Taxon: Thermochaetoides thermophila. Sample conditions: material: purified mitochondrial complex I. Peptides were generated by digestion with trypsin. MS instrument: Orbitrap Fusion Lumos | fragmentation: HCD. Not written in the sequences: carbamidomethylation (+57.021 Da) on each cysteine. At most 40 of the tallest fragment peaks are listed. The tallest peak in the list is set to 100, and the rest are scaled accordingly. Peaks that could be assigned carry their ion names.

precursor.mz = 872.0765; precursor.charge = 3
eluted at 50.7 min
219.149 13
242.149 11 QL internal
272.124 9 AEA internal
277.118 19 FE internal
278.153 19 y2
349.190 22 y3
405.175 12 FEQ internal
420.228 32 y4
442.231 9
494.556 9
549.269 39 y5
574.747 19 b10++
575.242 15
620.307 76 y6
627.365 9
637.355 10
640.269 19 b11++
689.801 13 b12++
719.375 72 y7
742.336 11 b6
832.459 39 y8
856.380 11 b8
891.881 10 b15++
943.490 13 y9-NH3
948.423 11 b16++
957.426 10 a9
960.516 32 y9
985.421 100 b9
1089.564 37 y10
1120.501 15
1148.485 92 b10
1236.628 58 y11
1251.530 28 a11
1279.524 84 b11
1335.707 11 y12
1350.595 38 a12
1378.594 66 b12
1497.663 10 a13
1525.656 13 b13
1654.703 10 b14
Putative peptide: RTPEEEGGEYMVFEQLVAEAAMK - 99%
Formula: C113H176N28O39S2
Calculated mass: 2613.2091 Da
Precursor mass error: -0.5 ppm
Share of listed intensity explained: 93%
Cleavages seen: 15 of 22
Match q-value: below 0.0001
Source protein: J domain-containing protein (CTHT_0047810, G0SAU4)
Location: 433-455
Organism: Chaetomium thermophilum
Neutral mass: 2613.208 Da
Residues whose order the peaks leave open: R1-E6, M22-K23